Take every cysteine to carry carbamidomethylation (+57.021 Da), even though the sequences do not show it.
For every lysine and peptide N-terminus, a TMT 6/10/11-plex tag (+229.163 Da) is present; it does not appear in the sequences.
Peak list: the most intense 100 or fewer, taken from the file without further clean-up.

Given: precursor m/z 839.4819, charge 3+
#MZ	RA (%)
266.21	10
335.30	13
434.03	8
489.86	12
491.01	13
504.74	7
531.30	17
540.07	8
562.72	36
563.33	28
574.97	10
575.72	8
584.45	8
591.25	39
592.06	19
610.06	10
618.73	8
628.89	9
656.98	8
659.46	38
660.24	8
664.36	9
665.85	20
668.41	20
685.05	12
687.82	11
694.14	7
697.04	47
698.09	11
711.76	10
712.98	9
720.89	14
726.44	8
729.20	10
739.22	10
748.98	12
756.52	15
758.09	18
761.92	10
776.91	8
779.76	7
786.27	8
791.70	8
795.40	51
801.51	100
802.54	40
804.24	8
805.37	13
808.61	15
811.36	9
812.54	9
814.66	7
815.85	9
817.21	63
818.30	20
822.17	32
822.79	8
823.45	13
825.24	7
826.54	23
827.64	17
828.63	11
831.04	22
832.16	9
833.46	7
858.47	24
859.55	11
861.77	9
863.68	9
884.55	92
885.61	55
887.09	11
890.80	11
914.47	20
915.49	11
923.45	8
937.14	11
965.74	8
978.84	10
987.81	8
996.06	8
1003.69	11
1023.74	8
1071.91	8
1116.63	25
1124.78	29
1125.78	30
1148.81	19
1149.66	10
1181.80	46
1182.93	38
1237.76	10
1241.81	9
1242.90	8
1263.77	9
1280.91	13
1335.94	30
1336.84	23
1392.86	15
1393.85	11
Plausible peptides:
1. VVGVGDQPPASVGPILPLTDSIR | 99%
Mods: only the fixed ones | Precursor error: +1.0 ppm | Species: Paratrimastix pyriformis | Observed mass: 2515.424 Da | Residues the ladder does not order: V1-V4, G5-D6, A10-S11, P14-I15, P17-D20, S21-R23
Fragment ions:
801.51  y7
914.47  y8 +L
1124.78  y10 +PI
1181.80  y11 +G
1280.91  y12 +V
817.21  y16^2+
584.45  b4
756.52  b6 +GD
884.55  b7 +Q
540.07  b9^2+ +PP
1335.94  b12 +ASV
668.41  b12^2+
1392.86  b13 +G
697.04  b13^2+
858.47  b16^2+ +PIL
1071.91  b20^2+
610.06  b11-H2O^2+
659.46  b12-H2O^2+
591.25  y5 or y11^2+
833.46  prec-H2O^3+
802.54  y7 isotope
885.61  b7 isotope
915.49  y8 isotope
1182.93  y11 isotope
1336.84  b12 isotope
1393.85  b13 isotope

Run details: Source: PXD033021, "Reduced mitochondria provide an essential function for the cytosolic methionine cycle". Sample origin: Paratrimastix pyriformis. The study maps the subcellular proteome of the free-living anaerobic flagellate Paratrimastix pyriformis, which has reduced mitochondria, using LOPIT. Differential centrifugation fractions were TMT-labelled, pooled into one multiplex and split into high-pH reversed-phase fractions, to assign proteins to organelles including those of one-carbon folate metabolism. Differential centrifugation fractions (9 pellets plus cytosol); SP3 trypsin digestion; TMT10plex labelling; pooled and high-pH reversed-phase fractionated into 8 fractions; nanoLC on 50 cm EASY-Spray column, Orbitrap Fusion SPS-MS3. Sample details: material: cells; tmt channels: differential centrifugation subcellular fractions (LOPIT). Proteins were cut into peptides with trypsin. Mass spectrometer Orbitrap Fusion, fragmentation CID. Expect fragment mass errors of up to 0.5 m/z.